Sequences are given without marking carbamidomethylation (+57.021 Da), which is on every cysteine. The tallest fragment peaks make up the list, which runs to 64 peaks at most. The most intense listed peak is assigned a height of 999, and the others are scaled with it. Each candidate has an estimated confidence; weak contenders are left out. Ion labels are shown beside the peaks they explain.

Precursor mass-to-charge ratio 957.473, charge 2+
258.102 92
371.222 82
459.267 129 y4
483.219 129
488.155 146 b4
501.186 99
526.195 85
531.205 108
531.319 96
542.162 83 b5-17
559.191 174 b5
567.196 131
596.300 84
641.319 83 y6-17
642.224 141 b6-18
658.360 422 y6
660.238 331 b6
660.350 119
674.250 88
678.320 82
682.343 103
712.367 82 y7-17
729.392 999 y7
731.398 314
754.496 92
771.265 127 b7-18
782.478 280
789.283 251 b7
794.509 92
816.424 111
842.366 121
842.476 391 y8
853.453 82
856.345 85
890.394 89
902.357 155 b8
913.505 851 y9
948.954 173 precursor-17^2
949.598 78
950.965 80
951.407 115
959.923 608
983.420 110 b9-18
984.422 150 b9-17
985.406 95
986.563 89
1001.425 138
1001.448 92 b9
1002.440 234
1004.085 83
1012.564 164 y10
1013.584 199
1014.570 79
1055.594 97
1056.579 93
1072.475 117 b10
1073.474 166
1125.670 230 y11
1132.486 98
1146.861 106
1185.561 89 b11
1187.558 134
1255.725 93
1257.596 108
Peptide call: NEEDATELVALAQAVNAR
Probability correct: 99%
Other contenders: -
Molecular formula: C79H132N24O31; Explained intensity: 51%; Bonds covered: 10 of 17; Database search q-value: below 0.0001; Precursor neutral mass: 1912.931 Da; Order not fixed by the main ion series: N1-D4, Q13-A14, V15-R18

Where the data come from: Recorded for this sample: organism: Macaca fascicularis; material: sperm. Proteolysis was carried out with trypsin. What were the spectra measured on? timsTOF Pro.